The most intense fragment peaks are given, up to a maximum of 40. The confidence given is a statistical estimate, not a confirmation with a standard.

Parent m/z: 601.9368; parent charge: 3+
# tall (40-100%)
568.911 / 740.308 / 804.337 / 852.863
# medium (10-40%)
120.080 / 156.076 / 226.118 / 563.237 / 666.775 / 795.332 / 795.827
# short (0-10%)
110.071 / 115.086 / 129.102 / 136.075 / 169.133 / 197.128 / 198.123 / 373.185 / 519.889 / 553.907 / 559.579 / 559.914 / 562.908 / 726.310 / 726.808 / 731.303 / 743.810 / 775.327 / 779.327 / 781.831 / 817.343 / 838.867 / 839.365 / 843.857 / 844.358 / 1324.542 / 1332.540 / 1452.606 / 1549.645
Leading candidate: VAECQPGTGQCFCKPHV (confidence 0.85)
Modifications: none | Precursor error: -0.9 ppm | Protein match: Laminin subunit alpha-5 (LAMA5, O15230) | Residues: 787-803 | Measured neutral mass: 1802.789 Da
Ions assigned:
817.34: y15++
852.86: y16++
568.91: y16+++
1452.61: b14
726.81: b14++
1549.65: b15
775.33: b15++
843.86: b16++
743.81: y14-H2O++
110.07: immonium H
120.08: immonium F
844.36: b16++ iso1

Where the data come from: The origin of the sample is Homo sapiens. Sample details: material: tumor tissue; clinical group: clear cell renal cell carcinoma; extract: HLA class II peptides (Tü39 and L243 immunoprecipitation). No protease step here; the peptides were measured undigested. Mass spectrometer: LTQ Orbitrap. Fragmentation method: HCD.